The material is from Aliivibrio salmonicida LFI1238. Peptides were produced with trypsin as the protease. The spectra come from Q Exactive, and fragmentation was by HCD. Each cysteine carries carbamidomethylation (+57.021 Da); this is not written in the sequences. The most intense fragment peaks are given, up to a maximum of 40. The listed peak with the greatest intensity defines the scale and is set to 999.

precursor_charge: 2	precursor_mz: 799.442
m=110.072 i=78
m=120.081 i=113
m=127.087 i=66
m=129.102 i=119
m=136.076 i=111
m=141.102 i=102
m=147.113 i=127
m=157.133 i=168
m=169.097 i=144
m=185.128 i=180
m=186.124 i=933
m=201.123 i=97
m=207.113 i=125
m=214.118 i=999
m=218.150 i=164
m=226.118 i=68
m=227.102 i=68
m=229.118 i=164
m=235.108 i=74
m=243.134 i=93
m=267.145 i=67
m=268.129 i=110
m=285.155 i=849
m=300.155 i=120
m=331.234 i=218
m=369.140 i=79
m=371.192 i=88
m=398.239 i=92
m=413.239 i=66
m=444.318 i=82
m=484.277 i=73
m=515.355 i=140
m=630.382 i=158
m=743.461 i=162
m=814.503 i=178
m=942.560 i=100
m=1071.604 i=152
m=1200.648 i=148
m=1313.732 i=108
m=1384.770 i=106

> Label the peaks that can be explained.
147.113 → y1
218.150 → y2
331.234 → y3
444.318 → y4
515.355 → y5
630.382 → y6
743.461 → y7
814.503 → y8
942.560 → y9
1071.604 → y10
1200.648 → y11
1313.732 → y12
1384.770 → y13
214.118 → b2
285.155 → b3
398.239 → b4
129.102 → y1-H2O
201.123 → y2-NH3
267.145 → b3-H2O
268.129 → b3-NH3
186.124 → a2
157.133 → internal AL-CO
185.128 → internal AL
229.118 → internal ID
243.134 → internal LE
300.155 → internal AID
371.192 → internal AIDA
413.239 → internal VALE

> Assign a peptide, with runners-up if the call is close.
NVALEEQAIDAILAK
Estimated confidence: almost certain

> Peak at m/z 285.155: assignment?
You are looking at b3 at m/z 285.155, which corresponds to the first 3 residues (NVA), charge 1+.

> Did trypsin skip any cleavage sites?
No site was missed.